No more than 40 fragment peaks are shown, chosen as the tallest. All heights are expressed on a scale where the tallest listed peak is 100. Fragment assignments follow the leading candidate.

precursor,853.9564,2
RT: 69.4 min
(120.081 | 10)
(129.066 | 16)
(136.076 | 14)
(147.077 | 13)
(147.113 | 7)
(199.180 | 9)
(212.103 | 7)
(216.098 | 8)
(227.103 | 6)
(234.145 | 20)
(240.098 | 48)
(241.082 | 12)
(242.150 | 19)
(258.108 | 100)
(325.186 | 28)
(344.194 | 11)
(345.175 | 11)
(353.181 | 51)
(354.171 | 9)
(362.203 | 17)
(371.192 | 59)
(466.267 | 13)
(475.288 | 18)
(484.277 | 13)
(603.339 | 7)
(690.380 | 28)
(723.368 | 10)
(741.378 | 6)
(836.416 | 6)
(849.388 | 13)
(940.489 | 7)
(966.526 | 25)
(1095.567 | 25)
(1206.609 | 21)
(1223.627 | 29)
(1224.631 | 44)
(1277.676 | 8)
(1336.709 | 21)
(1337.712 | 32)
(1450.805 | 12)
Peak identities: 147.113 y1 +K; 234.145 y2 +S; 362.203 y3 +Q; 475.288 y4 +I; 690.380 y6 +SQ; 966.526 y8 +IY; 1095.567 y9 +E; 1223.627 y10 +Q; 1336.709 y11 +I; 258.108 b2 +EQ; 371.192 b3 +I; 484.277 b4 +I; 741.378 b6 +QE; 344.194 y3-H2O; 345.175 y3-NH3; 836.416 y7-NH3; 1206.609 y10-NH3; 240.098 b2-H2O; 241.082 b2-NH3; 353.181 b3-H2O; 466.267 b4-H2O; 723.368 b6-H2O; 216.098 int. SQ; 242.150 int. QI; 136.076 imm(Y); 1337.712 y11 isotope
Call: EQIIQEIYSQIQSK
Match confidence: 99%
Formula: C75H123N19O26; Precursor error: +5.6 ppm; Explained intensity: 77%; Protein: Transketolase (TKT, P29401); Organism: Homo sapiens; Measured neutral mass: 1705.898 Da; Order taken from the database: E1-Q2, I7-Y8, S9-Q10

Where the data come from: The sample was obtained from Homo sapiens. Which fragmentation method? HCD.